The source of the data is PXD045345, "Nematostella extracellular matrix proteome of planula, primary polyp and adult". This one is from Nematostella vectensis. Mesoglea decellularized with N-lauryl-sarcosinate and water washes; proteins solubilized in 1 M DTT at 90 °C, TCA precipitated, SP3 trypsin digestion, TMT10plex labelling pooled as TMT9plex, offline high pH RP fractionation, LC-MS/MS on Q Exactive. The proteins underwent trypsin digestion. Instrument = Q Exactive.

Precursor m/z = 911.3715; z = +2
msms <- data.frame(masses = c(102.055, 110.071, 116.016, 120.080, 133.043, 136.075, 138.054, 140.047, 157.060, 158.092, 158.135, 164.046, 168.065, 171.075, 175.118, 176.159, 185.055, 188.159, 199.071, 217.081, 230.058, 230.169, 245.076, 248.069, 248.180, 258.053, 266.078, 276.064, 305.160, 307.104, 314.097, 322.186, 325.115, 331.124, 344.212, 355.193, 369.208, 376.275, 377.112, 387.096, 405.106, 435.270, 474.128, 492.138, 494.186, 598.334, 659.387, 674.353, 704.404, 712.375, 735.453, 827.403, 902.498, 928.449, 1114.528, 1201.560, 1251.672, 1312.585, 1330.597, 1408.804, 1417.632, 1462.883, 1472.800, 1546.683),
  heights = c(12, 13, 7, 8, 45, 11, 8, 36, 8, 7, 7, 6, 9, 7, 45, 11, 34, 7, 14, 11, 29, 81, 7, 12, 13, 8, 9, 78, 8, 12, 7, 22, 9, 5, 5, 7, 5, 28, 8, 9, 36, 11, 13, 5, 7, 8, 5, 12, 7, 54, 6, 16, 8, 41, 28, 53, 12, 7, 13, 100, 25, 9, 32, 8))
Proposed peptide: C[Carbamidomethyl]DESESWTDNYIFR - confident, 99%
Modifications: carbamidomethylation on C1; Matched intensity: 54%; Bond coverage: 12 of 13; Source protein: Uncharacterized protein (NEMVEDRAFT_v1g214879, A7SNB0); Species: Nematostella vectensis; Precursor neutral mass: 1820.728 Da
Peak assignments:
  175.118 y1 +R
  322.186 y2 +F
  435.270 y3 +I
  598.334 y4 +Y
  712.375 y5 +N
  827.403 y6 +D
  928.449 y7 +T
  1114.528 y8 +W
  1201.560 y9 +S
  1330.597 y10 +E
  1417.632 y11 +S
  1546.683 y12 +E
  276.064 b2 +C[Carbamidomethyl]D
  405.106 b3 +E
  492.138 b4 +S
  158.092 y1-NH3
  305.160 y2-NH3
  1312.585 y10-H2O
  258.053 b2-H2O
  387.096 b3-H2O
  474.128 b4-H2O
  133.043 a1
  248.069 a2
  377.112 a3
  199.071 ES-H2O internal
  217.081 ES internal
  245.076 DE internal
  331.124 TDN internal
  494.186 TDNY internal
  102.055 E immonium
  120.080 F immonium
  136.075 Y immonium